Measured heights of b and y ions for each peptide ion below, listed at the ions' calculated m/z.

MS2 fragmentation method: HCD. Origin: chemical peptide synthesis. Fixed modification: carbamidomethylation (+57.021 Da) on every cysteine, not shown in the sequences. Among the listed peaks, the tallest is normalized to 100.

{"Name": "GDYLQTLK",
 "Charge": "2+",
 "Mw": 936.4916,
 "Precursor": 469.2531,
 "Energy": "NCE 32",
 "ms2": {"147.11": [38, "y1"],"173.06": [32, "b2"],"260.20": [23, "y2"],"301.70": [1, "y5²⁺"],"336.12": [26, "b3"],"361.24": [48, "y3"],"383.23": [10, "y6²⁺"],"449.20": [2, "b4"],"489.30": [74, "y4"],"602.39": [100, "y5"],"765.45": [46, "y6"]}}

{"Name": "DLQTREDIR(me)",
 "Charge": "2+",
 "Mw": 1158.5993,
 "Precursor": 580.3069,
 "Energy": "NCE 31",
 "ms2": {"189.13": [8, "y1"],"229.12": [2, "b2"],"302.22": [100, "y2"],"522.79": [23, "y8²⁺"],"546.29": [2, "y4"],"743.37": [9, "b6"],"858.40": [92, "b7"],"971.48": [4, "b8"]}}

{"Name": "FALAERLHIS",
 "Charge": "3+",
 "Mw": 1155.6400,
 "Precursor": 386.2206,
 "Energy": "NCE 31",
 "ms2": {"110.07": [14, "imm H"],"219.11": [42, "b2"],"313.19": [42, "y5²⁺"],"332.20": [2, "b3"],"377.71": [24, "y6²⁺"],"413.23": [100, "y7²⁺"],"469.77": [53, "y8²⁺"],"505.29": [22, "y9²⁺"],"625.38": [56, "y5"],"754.42": [49, "y6"],"825.46": [62, "y7"],"938.54": [1, "y8"]}}

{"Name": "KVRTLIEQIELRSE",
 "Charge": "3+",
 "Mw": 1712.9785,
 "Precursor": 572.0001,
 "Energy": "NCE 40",
 "ms2": {"148.06": [8, "y1"],"228.17": [3, "b2"],"235.09": [7, "y2"],"243.16": [2, "b4²⁺"],"299.71": [12, "b5²⁺"],"356.25": [10, "b6²⁺"],"384.27": [6, "b3"],"391.19": [15, "y3"],"420.77": [12, "b7²⁺"],"484.80": [11, "b8²⁺"],"485.32": [9, "b4"],"504.28": [79, "y4"],"598.40": [33, "b5"],"633.32": [100, "y5"],"711.49": [22, "b6"],"743.91": [4, "y12²⁺"],"746.40": [60, "y6"],"793.45": [6, "y13²⁺"],"840.53": [32, "b7"],"874.46": [25, "y7"],"968.59": [10, "b8"],"1003.51": [15, "y8"]}}

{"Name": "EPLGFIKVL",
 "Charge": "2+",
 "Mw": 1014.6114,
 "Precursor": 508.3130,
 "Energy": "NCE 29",
 "ms2": {"132.10": [91, "y1"],"227.10": [9, "b2"],"231.17": [53, "y2"],"310.21": [10, "y5²⁺"],"340.19": [3, "b3"],"359.27": [89, "y3"],"395.27": [23, "y7²⁺"],"397.21": [3, "b4"],"442.77": [3, "b8²⁺"],"443.79": [37, "y8²⁺"],"472.35": [77, "y4"],"544.28": [4, "b5"],"619.42": [36, "y5"],"657.36": [7, "b6"],"676.44": [100, "y6"],"785.46": [6, "b7"],"789.52": [39, "y7"],"884.52": [7, "b8"]}}

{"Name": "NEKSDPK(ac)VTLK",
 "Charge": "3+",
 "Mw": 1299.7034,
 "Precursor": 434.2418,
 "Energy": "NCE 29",
 "ms2": {"147.11": [49, "y1"],"244.09": [7, "b2"],"260.20": [19, "y2"],"361.24": [29, "y3"],"364.24": [100, "y6²⁺"],"372.19": [4, "b3"],"421.21": [1, "b7²⁺"],"459.22": [6, "b4"],"460.31": [57, "y4"],"529.32": [9, "y9²⁺"],"574.25": [45, "b5"],"630.42": [20, "y5"],"671.30": [4, "b6"],"727.47": [29, "y6"],"841.41": [4, "b7"],"842.50": [2, "y7"],"929.53": [6, "y8"]}}

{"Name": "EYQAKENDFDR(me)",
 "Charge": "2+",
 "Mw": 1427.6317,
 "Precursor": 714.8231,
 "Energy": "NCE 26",
 "ms2": {"189.13": [40, "y1"],"293.11": [5, "b2"],"421.17": [40, "b3"],"451.23": [40, "y3"],"469.22": [15, "y7²⁺"],"492.21": [30, "b4"],"504.74": [24, "y8²⁺"],"566.26": [5, "y4"],"568.77": [74, "y9²⁺"],"620.30": [3, "b5"],"650.30": [62, "y10²⁺"],"680.30": [37, "y5"],"749.35": [10, "b6"],"809.34": [100, "y6"],"937.44": [70, "y7"],"978.42": [24, "b8"],"1008.47": [85, "y8"],"1136.53": [16, "y9"],"1240.51": [29, "b10"]}}

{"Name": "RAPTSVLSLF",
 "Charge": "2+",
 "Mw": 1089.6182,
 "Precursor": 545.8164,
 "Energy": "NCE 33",
 "ms2": {"166.09": [94, "y1"],"279.17": [31, "y2"],"306.68": [9, "b6²⁺"],"363.22": [10, "b7²⁺"],"406.73": [16, "b8²⁺"],"513.28": [31, "b5"],"612.35": [96, "b6"],"725.43": [44, "b7"],"812.46": [100, "b8"],"925.55": [44, "b9"]}}

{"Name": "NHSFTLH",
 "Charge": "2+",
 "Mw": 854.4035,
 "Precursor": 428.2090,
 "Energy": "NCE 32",
 "ms2": {"156.08": [100, "y1"],"252.11": [33, "b2"],"269.16": [9, "y2"],"339.14": [5, "b3"],"370.21": [4, "y3"],"371.19": [6, "y6²⁺"],"486.21": [1, "b4"],"517.28": [4, "y4"],"587.26": [3, "b5"],"604.31": [11, "y5"]}}

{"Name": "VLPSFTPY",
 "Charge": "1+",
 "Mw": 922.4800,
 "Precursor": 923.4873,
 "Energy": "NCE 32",
 "ms2": {"182.08": [3, "y1"],"213.16": [13, "b2"],"279.13": [100, "y2"],"310.21": [2, "b3"],"380.18": [33, "y3"],"397.24": [1, "b4"],"544.31": [4, "b5"],"645.36": [15, "b6"],"711.33": [34, "y6"],"824.42": [2, "y7"]}}

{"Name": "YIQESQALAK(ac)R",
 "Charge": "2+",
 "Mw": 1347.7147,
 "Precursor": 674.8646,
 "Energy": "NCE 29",
 "ms2": {"175.12": [16, "y1"],"277.15": [31, "b2"],"345.22": [16, "y2"],"405.21": [26, "b3"],"408.24": [3, "y7²⁺"],"416.26": [49, "y3"],"529.35": [39, "y4"],"534.26": [10, "b4"],"536.79": [18, "y9²⁺"],"593.33": [3, "y10²⁺"],"600.38": [55, "y5"],"621.29": [3, "b5"],"728.44": [33, "y6"],"815.47": [91, "y7"],"820.38": [5, "b7"],"933.47": [1, "b8"],"944.52": [90, "y8"],"1072.57": [100, "y9"],"1185.66": [3, "y10"]}}

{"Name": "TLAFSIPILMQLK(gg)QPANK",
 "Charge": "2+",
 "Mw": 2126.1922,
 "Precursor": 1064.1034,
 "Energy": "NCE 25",
 "ms2": {"215.14": [4, "b2"],"261.16": [4, "y2"],"286.18": [9, "b3"],"429.25": [31, "y4"],"433.24": [9, "b4"],"520.28": [12, "b5"],"557.30": [8, "y5"],"633.36": [15, "b6"],"747.93": [21, "y12²⁺"],"799.44": [8, "y6"],"804.47": [5, "y13²⁺"],"912.53": [6, "y7"],"921.52": [7, "y15²⁺"],"957.04": [6, "y16²⁺"],"1040.58": [6, "y8"],"1171.63": [11, "y9"],"1284.71": [7, "y10"],"1494.85": [100, "y12"],"1570.90": [4, "b13"],"1607.93": [3, "y13"],"1694.96": [4, "y14"],"1698.96": [5, "b14"]}}

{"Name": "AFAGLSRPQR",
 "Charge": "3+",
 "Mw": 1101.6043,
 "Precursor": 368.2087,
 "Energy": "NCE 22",
 "ms2": {"219.11": [8, "b2"],"378.73": [1, "y6²⁺"],"400.23": [2, "y3"],"407.24": [20, "y7²⁺"],"442.76": [100, "y8²⁺"],"516.29": [13, "y9²⁺"]}}

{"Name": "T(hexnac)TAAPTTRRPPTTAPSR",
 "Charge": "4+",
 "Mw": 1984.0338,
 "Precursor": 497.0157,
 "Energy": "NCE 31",
 "ms2": {"175.12": [12, "y1"],"413.72": [11, "y8²⁺"],"479.94": [8, "y13³⁺"],"503.61": [13, "y14³⁺"],"527.29": [71, "y15³⁺"],"531.29": [6, "y5"],"560.98": [32, "y16³⁺"],"580.31": [100, "b9²⁺"],"632.34": [2, "y6"],"719.40": [15, "y13²⁺"],"790.44": [13, "y15²⁺"],"813.93": [11, "b14²⁺"],"826.44": [21, "y8"]}}